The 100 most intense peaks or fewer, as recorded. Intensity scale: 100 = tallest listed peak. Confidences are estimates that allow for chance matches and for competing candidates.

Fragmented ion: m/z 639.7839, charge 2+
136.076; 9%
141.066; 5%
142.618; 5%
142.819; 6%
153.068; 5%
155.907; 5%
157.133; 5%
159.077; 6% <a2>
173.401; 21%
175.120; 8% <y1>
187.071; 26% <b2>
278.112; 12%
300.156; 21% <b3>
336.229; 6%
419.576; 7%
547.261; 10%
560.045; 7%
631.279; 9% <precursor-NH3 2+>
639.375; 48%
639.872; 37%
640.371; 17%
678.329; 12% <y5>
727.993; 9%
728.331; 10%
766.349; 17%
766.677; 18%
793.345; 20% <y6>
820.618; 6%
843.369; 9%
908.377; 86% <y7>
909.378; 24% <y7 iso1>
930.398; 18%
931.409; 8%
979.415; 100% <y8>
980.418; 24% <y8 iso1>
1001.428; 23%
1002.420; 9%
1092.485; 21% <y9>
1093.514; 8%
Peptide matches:
- GELADDDW(diox)LGR	85%
Calculated monoisotopic mass: 1277.5524 Da; Precursor mass error: +0.7 ppm; Explained intensity: 51%; Backbone bonds with an ion: 6 of 10; Protein's organism: Ferrimicrobium acidiphilum; Order not shown by the fragments: G1-E2, D7-G10

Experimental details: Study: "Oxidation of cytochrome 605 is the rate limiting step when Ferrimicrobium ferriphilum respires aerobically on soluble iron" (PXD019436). Sample origin: Ferrimicrobium acidiphilum DSM 19497. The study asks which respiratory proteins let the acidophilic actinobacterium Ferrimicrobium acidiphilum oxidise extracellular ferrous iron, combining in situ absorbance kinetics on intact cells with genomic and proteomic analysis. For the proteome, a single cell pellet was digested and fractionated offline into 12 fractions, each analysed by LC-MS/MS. The proteins underwent trypsin digestion. Mass spectrometer Orbitrap Fusion, fragmentation HCD.